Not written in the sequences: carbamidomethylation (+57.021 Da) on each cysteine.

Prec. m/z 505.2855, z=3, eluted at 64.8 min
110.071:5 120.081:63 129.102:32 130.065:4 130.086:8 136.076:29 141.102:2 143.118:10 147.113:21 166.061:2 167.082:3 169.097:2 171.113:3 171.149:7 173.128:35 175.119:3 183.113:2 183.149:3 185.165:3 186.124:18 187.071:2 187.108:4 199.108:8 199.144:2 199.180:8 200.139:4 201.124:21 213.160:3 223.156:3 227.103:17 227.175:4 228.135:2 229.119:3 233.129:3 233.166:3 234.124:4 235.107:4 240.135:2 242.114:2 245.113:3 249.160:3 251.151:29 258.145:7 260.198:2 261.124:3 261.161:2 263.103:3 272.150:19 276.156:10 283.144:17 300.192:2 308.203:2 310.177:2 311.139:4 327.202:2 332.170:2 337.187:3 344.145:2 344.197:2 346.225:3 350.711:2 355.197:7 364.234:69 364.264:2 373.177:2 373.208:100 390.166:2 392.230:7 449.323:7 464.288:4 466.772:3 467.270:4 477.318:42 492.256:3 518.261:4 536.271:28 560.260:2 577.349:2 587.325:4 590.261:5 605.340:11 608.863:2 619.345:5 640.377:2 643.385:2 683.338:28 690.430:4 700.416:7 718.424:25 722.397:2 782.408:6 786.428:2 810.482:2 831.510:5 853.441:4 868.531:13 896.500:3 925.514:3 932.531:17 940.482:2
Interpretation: LHLIPSGIFYPEK, firm
Modifications: none | Elemental formula: C74H112N16O18 | Theoretical neutral mass: 1512.8341 Da | Precursor mass error: +0.4 ppm | Matched intensity: 69% | Bond coverage: 11 of 12 | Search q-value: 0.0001 | From protein: Adenylosuccinate synthetase (purA, A0A857DMI8) | Residues: 52-64 | Observed mass: 1512.835 Da
Labelled peaks:
ion	m/z
y3	373.208
b3	364.234
imm F	120.081
b4	477.318
y1-H2O	129.102
b2	251.151
imm Y	136.076
y5	683.338
y4	536.271
b7	718.424
y1	147.113
int PE	227.103
int FY-CO	283.144
y2	276.156
int GI-CO	143.118
y1-NH3	130.086
int PE-CO	199.108
int LI-CO	199.180
b7-H2O	700.416
y2-H2O	258.145
a4	449.323
y3-H2O	355.197
imm H	110.071
b8	831.510
y4-H2O	518.261
int LI	227.175
y7	853.441
a7	690.430
y3++	187.108
int FY	311.139
int IF-CO	233.166
b3-H2O	346.225
int GI	171.113
int YP-CO	233.129
int YP	261.124
a2	223.156
y8	940.482
int IF	261.161
int PSG	242.114
b7-H2O++	350.711
int YPE	390.166

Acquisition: Derived from Dehalobacter restrictus. The enzyme used for digestion was trypsin. Instrument: Orbitrap Exploris 480 (fragmentation by HCD).